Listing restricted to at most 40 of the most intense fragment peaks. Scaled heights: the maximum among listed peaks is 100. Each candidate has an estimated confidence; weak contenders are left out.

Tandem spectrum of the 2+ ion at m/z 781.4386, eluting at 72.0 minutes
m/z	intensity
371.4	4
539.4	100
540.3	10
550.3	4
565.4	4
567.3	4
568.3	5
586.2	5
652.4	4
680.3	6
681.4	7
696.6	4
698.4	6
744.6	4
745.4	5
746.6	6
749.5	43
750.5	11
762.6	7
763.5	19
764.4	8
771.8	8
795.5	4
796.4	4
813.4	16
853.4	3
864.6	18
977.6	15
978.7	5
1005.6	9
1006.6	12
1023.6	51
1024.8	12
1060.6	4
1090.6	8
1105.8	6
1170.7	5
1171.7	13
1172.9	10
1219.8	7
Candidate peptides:
* VATANQLDPIPGPLR [0.99]
Mods: none
Elemental formula: C69H116N20O21
Matched intensity: 73%
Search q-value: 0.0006
Measured neutral mass: 1560.863 Da
Specificity: one end was not made by the enzyme
Annotation:
371.4	4	n/a
539.4	100	y5
540.3	10	y5 isotope
550.3	4	n/a
565.4	4	n/a
567.3	4	b6-H2O
568.3	5	b6-NH3
586.2	5	n/a
652.4	4	y6
680.3	6	n/a
681.4	7	b7-NH3
696.6	4	y13++
698.4	6	b7
744.6	4	n/a
745.4	5	n/a
746.6	6	n/a
749.5	43	y7
750.5	11	y7 isotope
762.6	7	n/a
763.5	19	n/a
764.4	8	n/a
771.8	8	n/a
795.5	4	b8-H2O
796.4	4	n/a
813.4	16	b8
853.4	3	n/a
864.6	18	y8
977.6	15	y9
978.7	5	y9 isotope
1005.6	9	b10-H2O
1006.6	12	b10-NH3
1023.6	51	b10
1024.8	12	b10 isotope
1060.6	4	n/a
1090.6	8	n/a
1105.8	6	y10
1170.7	5	n/a
1171.7	13	n/a
1172.9	10	n/a
1219.8	7	y11

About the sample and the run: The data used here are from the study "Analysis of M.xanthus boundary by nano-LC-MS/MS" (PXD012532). The sample derives from Myxococcus xanthus DK 1622. Protein cleavage by trypsin. These are CID spectra acquired on LTQ Orbitrap Velos. The fragment scans are low resolution (about ±0.5 m/z).